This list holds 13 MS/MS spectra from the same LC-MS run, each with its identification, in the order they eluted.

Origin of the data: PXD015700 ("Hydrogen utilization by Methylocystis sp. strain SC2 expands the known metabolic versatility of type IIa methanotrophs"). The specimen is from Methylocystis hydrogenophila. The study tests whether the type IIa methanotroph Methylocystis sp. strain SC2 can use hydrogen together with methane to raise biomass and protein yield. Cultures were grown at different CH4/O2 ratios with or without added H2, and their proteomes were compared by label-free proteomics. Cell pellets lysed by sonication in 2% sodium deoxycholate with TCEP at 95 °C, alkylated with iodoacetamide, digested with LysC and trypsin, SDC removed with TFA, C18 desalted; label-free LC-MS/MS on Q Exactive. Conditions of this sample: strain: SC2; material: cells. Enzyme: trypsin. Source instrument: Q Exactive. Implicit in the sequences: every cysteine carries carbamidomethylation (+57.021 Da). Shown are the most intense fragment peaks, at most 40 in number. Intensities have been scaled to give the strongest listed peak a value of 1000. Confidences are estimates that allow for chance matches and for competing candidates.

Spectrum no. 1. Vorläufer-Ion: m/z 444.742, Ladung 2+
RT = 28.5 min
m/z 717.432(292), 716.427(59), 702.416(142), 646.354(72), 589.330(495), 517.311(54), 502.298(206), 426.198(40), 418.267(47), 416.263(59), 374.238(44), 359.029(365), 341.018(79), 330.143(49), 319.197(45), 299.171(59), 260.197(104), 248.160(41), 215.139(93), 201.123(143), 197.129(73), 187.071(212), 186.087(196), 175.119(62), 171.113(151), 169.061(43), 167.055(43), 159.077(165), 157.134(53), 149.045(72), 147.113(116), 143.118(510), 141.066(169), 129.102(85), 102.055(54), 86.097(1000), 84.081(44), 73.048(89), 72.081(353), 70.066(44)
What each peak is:
147.113 → y1 +K
260.197 → y2 +L
374.238 → y3 +N
502.298 → y5 +GA
589.330 → y6 +S
702.416 → y7 +L
187.071 → b2 +AD
129.102 → y1-H2O
169.061 → b2-H2O
426.198 → b5-H2O
159.077 → a2
186.087 → int AN
201.123 → int LS
299.171 → int ANL
330.143 → int SGAN
84.081 → immonium K-NH3
86.097 → immonium L/I
Interpretation: ADLSGANLK, 99%
PTMs: none
Calculated monoisotopic mass: 887.4712 Da
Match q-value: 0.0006
Stretches of unproven order: A1-D2, G5-A6

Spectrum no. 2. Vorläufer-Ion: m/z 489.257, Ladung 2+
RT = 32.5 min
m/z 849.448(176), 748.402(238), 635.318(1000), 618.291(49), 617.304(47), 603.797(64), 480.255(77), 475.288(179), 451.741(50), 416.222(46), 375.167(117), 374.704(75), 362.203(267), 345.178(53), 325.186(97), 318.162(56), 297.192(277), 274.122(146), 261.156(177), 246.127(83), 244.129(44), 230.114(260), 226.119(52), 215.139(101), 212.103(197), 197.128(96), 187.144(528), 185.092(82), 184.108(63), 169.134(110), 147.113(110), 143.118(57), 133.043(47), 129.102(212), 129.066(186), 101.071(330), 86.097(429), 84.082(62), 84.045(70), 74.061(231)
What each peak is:
147.113 → y1 +K
261.156 → y2 +N
362.203 → y3 +T
475.288 → y4 +I
635.318 → y5 +C
318.162 → y5^2+
748.402 → y6 +I
374.704 → y6^2+
849.448 → y7 +T
129.066 → b2 +GA
230.114 → b3 +T
129.102 → y1-H2O
244.129 → y2-NH3
345.178 → y3-NH3
617.304 → y5-H2O
618.291 → y5-NH3
416.222 → y7-H2O^2+
451.741 → y8-H2O^2+
212.103 → b3-H2O
325.186 → b4-H2O
101.071 → a2
480.255 → p-H2O^2+
187.144 → int TI-CO
197.128 → int TI-H2O
215.139 → int TI
246.127 → int IC-CO
274.122 → int IC
375.167 → int TIC
74.061 → immonium T
84.082 → immonium K-NH3
86.097 → immonium L/I
133.043 → immonium C(cam)
Interpretation: GATICITNK, 99%
PTMs: only the fixed ones
Calculated monoisotopic mass: 976.5012 Da
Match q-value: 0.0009
Stretches of unproven order: G1-A2

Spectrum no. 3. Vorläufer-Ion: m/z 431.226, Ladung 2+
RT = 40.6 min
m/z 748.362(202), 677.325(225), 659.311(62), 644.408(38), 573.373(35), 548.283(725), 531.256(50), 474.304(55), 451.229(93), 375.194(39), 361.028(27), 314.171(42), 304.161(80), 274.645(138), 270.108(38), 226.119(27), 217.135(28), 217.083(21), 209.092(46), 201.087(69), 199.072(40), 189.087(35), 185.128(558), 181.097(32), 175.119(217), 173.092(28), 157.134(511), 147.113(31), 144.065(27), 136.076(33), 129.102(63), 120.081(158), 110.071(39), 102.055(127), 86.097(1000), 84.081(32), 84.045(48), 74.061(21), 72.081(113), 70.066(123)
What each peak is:
175.119 → y1 +R
304.161 → y2 +E
451.229 → y3 +F
548.283 → y4 +P
274.645 → y4^2+
677.325 → y5 +E
748.362 → y6 +A
185.128 → b2 +LA
314.171 → b3 +E
531.256 → y4-NH3
659.311 → y5-H2O
157.134 → a2
173.092 → int AE-CO
201.087 → int AE
70.066 → immonium P
84.045 → immonium E-H2O
86.097 → immonium L/I
102.055 → immonium E
120.081 → immonium F
Interpretation: LAEPFER, 99%
PTMs: none
Calculated monoisotopic mass: 860.4392 Da
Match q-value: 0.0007
Stretches of unproven order: none

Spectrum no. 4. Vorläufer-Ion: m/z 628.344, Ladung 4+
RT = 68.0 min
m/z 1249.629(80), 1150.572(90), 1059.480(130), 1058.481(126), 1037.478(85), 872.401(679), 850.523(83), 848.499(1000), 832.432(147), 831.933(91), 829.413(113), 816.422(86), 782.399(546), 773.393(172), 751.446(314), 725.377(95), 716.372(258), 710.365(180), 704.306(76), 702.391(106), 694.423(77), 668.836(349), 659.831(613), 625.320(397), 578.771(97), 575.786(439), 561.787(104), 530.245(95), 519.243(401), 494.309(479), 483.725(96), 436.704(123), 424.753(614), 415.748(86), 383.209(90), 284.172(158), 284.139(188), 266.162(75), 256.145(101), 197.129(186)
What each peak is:
284.172 → y2 +HK
494.309 → y4 +PI
694.423 → y6 +SI
751.446 → y7 +G
848.499 → y8 +P
424.753 → y8^2+
483.725 → b9^2+
1037.478 → b10 +A
519.243 → b10^2+
1150.572 → b11 +L
575.786 → b11^2+
1249.629 → b12 +V
625.320 → b12^2+
668.836 → b13^2+ +S
725.377 → b14^2+ +L
782.399 → b15^2+ +N
831.933 → b16^2+ +V
266.162 → y2-H2O
415.748 → y8-H2O^2+
197.129 → b2-H2O
659.831 → b13-H2O^2+
716.372 → b14-H2O^2+
773.393 → b15-H2O^2+
832.432 → b16^2+ isotope
Interpretation: LTAYHEGGHALVSLNVPGSIPIHK, 99%
PTMs: none
Calculated monoisotopic mass: 2509.3441 Da
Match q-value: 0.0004
Stretches of unproven order: L1-H9, S19-I20, P21-I22, H23-K24

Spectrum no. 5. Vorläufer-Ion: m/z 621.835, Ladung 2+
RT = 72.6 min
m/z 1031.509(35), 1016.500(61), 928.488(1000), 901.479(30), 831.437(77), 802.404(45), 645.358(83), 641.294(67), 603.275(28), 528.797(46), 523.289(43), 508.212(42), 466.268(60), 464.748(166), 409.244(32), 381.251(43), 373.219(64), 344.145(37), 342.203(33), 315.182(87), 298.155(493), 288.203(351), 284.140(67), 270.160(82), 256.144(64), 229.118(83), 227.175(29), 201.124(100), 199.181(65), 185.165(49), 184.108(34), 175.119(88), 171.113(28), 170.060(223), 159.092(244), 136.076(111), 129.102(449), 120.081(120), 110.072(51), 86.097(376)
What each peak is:
175.119 → y1 +R
288.203 → y2 +I
645.358 → y5 +LED
831.437 → y6 +W
928.488 → y7 +P
464.748 → y7^2+
528.797 → y8^2+ +K
315.182 → b2 +WK
298.155 → b2-NH3
201.124 → int DI-CO
229.118 → int DI
256.144 → int PW-CO
284.140 → int PW
641.294 → int PWLED
86.097 → immonium L/I
159.092 → immonium W
Interpretation: WKPWLEDIR, 99%
PTMs: none
Calculated monoisotopic mass: 1241.6557 Da
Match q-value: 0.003
Stretches of unproven order: L5-D7

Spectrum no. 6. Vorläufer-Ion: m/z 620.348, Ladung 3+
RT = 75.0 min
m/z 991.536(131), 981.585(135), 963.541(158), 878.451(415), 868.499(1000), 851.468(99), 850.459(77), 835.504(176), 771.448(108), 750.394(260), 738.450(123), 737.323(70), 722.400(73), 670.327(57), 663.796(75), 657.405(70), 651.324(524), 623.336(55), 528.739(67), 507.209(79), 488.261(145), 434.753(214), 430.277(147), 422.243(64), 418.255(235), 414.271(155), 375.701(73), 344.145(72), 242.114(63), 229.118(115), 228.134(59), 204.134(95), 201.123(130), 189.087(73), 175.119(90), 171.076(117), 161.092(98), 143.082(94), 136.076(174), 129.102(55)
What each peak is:
175.119 → y1 +R
430.277 → y4 +GVV
657.405 → y6 +NL
771.448 → y7 +N
868.499 → y8 +P
434.753 → y8^2+
981.585 → y9 +L
488.261 → b4
651.324 → b5 +Y
750.394 → b6 +V
375.701 → b6^2+
878.451 → b7 +Q
991.536 → b8 +L
851.468 → y8-NH3
722.400 → a6
850.459 → a7
963.541 → a8
228.134 → int VQ
136.076 → immonium Y
Interpretation: RYPAYVQLPNNLGVVR, 99%
PTMs: none
Calculated monoisotopic mass: 1858.0214 Da
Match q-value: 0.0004
Stretches of unproven order: R1-A4, N11-L12, G13-V15

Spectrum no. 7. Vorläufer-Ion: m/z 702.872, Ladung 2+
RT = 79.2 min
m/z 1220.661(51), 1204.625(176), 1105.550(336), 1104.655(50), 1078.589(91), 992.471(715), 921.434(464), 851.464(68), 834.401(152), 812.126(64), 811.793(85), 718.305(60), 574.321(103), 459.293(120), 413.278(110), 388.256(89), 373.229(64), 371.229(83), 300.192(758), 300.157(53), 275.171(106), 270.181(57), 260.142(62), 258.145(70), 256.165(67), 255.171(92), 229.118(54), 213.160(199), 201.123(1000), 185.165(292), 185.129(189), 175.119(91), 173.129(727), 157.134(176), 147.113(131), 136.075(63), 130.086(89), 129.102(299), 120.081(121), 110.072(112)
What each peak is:
147.113 → y1 +K
275.171 → y2 +Q
388.256 → y3 +L
459.293 → y4 +A
574.321 → y5 +D
834.401 → y7 +ME
921.434 → y8 +S
992.471 → y9 +A
1105.550 → y10 +I
1204.625 → y11 +V
201.123 → b2 +SI
300.192 → b3 +V
413.278 → b4 +I
129.102 → y1-H2O
130.086 → y1-NH3
258.145 → y2-NH3
371.229 → y3-NH3
173.129 → a2
157.134 → int IA-CO
185.129 → int IA
185.165 → int IV-CO
213.160 → int IV
300.157 → int DAL
Interpretation: SIVIASMEDALQK, 99%
PTMs: none
Calculated monoisotopic mass: 1403.7330 Da
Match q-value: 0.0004
Stretches of unproven order: S1-I2, M7-E8

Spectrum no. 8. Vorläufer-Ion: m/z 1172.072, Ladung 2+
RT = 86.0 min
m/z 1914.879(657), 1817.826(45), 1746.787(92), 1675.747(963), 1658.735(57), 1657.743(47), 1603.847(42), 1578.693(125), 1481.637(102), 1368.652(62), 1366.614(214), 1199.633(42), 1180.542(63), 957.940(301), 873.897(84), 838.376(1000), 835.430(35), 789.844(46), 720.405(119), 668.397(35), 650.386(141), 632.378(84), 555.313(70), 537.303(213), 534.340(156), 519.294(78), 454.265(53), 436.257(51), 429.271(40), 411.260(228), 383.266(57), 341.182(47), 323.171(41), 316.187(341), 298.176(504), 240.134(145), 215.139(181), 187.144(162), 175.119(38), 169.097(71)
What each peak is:
175.119 → y1 +R
534.340 → y4 +FIV
720.405 → y6 +AD
835.430 → y7 +D
1180.542 → y10 +SEE
1366.614 → y12 +GE
1481.637 → y13 +D
1578.693 → y14 +P
789.844 → y14^2+
1675.747 → y15 +P
838.376 → y15^2+
1746.787 → y16 +A
873.897 → y16^2+
1817.826 → y17 +A
1914.879 → y18 +P
957.940 → y18^2+
215.139 → b2 +TL
316.187 → b3 +T
429.271 → b4 +I
668.397 → b7 +PAA
1657.743 → y15-H2O
298.176 → b3-H2O
411.260 → b4-H2O
650.386 → b7-H2O
187.144 → a2
169.097 → int PA
240.134 → int PAA
1658.735 → y15-H2O isotope
Interpretation: TLTIPAAPPDGESEEDADFIVR, 99%
PTMs: none
Calculated monoisotopic mass: 2342.1278 Da
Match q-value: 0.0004
Stretches of unproven order: T1-L2, G11-E12, S13-E15, A17-D18, F19-V21

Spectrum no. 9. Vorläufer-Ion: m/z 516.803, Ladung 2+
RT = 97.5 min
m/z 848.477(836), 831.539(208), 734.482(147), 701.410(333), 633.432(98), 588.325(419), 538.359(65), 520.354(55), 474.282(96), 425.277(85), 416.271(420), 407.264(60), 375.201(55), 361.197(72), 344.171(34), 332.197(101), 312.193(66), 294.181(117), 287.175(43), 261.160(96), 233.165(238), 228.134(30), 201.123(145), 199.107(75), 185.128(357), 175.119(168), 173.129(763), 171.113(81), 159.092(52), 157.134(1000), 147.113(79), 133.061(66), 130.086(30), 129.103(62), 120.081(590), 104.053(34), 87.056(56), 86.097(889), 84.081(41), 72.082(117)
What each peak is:
175.119 → y1 +R
361.197 → y2 +W
474.282 → y3 +L
588.325 → y4 +N
701.410 → y5 +L
848.477 → y6 +F
185.128 → b2 +AI
332.197 → b3 +F
344.171 → y2-NH3
157.134 → a2
228.134 → int LN
233.165 → int IF-CO
261.160 → int IF
375.201 → int FLN
86.097 → immonium L/I
87.056 → immonium N
120.081 → immonium F
159.092 → immonium W
Interpretation: AIFLNLWR, 99%
PTMs: none
Calculated monoisotopic mass: 1031.5916 Da
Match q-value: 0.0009
Stretches of unproven order: A1-I2
Further peaks fit a co-eluting peptide: SIPTLIIFK (2+), giving y1 147.113, b2 201.123, y2 294.181, y3 407.264, y5 633.432, y6 734.482, y7 831.539

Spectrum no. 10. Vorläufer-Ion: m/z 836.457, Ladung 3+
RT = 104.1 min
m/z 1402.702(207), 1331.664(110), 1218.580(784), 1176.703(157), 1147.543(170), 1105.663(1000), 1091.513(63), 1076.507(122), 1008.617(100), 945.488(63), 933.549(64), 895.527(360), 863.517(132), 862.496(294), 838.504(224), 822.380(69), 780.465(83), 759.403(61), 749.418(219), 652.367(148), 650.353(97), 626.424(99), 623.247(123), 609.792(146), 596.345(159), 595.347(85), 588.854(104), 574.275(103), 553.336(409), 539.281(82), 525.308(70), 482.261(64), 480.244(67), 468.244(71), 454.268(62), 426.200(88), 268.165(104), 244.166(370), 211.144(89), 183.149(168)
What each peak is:
244.166 → y2 +PK
626.424 → y6
838.504 → y8 +PD
895.527 → y9 +G
1008.617 → y10 +L
1105.663 → y11 +P
553.336 → y11^2+
1176.703 → y12 +A
588.854 → y12^2+
623.247 → b5
1076.507 → b9
1147.543 → b10 +A
574.275 → b10^2+
1218.580 → b11 +A
609.792 → b11^2+
1331.664 → b12 +I
1402.702 → b13 +A
183.149 → int PL-CO
211.144 → int PL
268.165 → int PLG
454.268 → int KPDI
468.244 → int PDIAA
480.244 → int PLGPD
482.261 → int PDGIV
595.347 → int PDGIVI
Interpretation: GSEWYKPDIAAIAPLGPDGIVIPK, 90%
PTMs: none
Calculated monoisotopic mass: 2506.3472 Da
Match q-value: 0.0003
Stretches of unproven order: G1-Y5, K6-I9, P17-D18, G19-I22, P23-K24

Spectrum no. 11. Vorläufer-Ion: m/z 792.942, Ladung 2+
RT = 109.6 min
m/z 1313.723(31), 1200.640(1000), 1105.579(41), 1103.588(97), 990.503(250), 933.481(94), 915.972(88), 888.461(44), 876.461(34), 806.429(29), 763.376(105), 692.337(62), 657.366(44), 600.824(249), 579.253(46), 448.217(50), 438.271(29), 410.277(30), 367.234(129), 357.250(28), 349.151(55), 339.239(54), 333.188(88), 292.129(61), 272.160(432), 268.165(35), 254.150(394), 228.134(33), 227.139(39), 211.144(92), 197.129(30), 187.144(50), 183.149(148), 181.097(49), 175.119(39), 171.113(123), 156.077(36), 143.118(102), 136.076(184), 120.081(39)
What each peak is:
175.119 → y1 +R
333.188 → y3 +AS
448.217 → y4 +D
579.253 → y5 +M
692.337 → y6 +L
763.376 → y7 +A
876.461 → y8 +L
933.481 → y9 +G
990.503 → y10 +G
1103.588 → y11 +L
1200.640 → y12 +P
600.824 → y12^2+
1313.723 → y13 +L
657.366 → y13^2+
171.113 → b2 +GI
272.160 → b3 +T
254.150 → b3-H2O
367.234 → b4-H2O
143.118 → a2
183.149 → int LP-CO
211.144 → int LP
228.134 → int LGG
268.165 → int PLG
438.271 → int PLGGL
Interpretation: GITLPLGGLALMDASR, 99%
PTMs: none
Calculated monoisotopic mass: 1583.8705 Da
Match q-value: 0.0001
Stretches of unproven order: G1-I2, A14-S15

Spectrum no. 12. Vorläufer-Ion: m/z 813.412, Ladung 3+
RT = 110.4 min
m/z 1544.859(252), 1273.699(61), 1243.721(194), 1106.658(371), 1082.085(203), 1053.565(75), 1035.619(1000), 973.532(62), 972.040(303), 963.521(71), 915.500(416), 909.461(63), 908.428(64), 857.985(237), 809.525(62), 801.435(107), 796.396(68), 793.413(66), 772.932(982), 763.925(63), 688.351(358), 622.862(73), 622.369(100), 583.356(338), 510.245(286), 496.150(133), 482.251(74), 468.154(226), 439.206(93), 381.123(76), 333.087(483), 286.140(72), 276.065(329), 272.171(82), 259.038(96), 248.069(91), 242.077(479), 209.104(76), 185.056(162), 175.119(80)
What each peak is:
175.119 → y1 +R
272.171 → y2 +P
583.356 → y5 +PTL
809.525 → y7 +LL
1035.619 → y9 +PE
1106.658 → y10 +A
1243.721 → y11 +H
1544.859 → y14 +PGF
772.932 → y14^2+
857.985 → y16^2+ +GL
915.500 → y17^2+ +D
972.040 → y18^2+ +L
1053.565 → y19^2+ +Y
1082.085 → y20^2+ +G
276.065 → b2 +DC
333.087 → b3 +G
496.150 → b4 +Y
763.925 → y14-H2O^2+
963.521 → y18-NH3^2+
248.069 → a2
468.154 → a4
209.104 → int HA
286.140 → int LDG
381.123 → int CGY
439.206 → int PGFH
510.245 → int PGFHA
Interpretation: DCGYLDGLPGFHAPELLPTLPR, 99%
PTMs: only the fixed ones
Calculated monoisotopic mass: 2437.2100 Da
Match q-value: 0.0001
Stretches of unproven order: D1-C2, G7-L8, P9-F11, P14-E15, P18-L20

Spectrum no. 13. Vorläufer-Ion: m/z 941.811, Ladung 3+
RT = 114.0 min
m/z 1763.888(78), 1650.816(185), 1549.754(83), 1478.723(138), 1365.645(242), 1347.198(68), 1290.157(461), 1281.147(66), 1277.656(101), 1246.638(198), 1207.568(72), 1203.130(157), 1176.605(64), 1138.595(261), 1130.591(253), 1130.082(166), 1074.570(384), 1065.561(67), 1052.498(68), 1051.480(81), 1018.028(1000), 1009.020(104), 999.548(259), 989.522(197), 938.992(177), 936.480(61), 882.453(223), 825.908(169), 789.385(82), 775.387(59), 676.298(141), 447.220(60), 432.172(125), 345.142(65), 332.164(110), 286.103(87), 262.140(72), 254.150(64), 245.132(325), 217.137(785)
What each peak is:
262.140 → y2 +DK
447.220 → y4 +NA
1051.480 → y9
1207.568 → y11 +GV
1365.645 → y13 +GT
1478.723 → y14 +L
1549.754 → y15 +A
775.387 → y15^2+
1650.816 → y16 +T
825.908 → y16^2+
1763.888 → y17 +I
882.453 → y17^2+
938.992 → y18^2+ +L
989.522 → y19^2+ +T
1018.028 → y20^2+ +G
1074.570 → y21^2+ +I
1138.595 → y22^2+ +Q
1203.130 → y23^2+ +E
1246.638 → y24^2+ +S
1290.157 → y25^2+ +S
245.132 → b2 +ML
332.164 → b3 +S
676.298 → b6 +SEQ
789.385 → b7 +I
1009.020 → y20-H2O^2+
1065.561 → y21-H2O^2+
1130.082 → y22-NH3^2+
1281.147 → y25-H2O^2+
217.137 → a2
345.142 → int SEQ
432.172 → int SSEQ
1130.591 → y22-NH3^2+ isotope
Interpretation: MLSSEQIGTLITALGTGVGRDEFNADK, 99%
PTMs: none
Calculated monoisotopic mass: 2822.4120 Da
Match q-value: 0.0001
Stretches of unproven order: M1-L2, G15-T16, G17-V18, G19-F23, N24-A25, D26-K27